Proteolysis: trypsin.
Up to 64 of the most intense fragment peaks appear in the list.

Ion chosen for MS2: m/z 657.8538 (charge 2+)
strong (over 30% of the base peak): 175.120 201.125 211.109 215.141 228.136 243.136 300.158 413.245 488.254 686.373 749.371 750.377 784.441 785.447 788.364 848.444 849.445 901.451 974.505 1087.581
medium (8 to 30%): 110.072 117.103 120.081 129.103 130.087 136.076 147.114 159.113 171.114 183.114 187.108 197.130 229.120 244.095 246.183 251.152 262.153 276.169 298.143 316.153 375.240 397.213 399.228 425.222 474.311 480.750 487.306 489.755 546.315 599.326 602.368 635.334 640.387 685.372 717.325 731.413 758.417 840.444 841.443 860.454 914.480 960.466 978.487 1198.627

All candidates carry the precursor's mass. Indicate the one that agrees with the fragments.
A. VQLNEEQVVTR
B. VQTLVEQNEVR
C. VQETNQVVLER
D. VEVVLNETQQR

Selected: A, VQLNEEQVVTR. b and y ions matched to peaks: 10 for A, 3 for B, 3 for C and 2 for D.

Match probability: 0.99
Fragment matches:
| m/z | ion |
|---|---|
| 1087.581 | y9 |
| 228.136 | b2 |
| 974.505 | y8 |
| 175.120 | y1 |
| 211.109 | b2-NH3 |
| 860.454 | y7 |
| 731.413 | y6 |
| 602.368 | y5 |
| 1198.627 | y10-NH3 |
| 276.169 | y2 |
| 599.326 | y10-H2O^2 |
| 375.240 | y3 |
| 474.311 | y4 |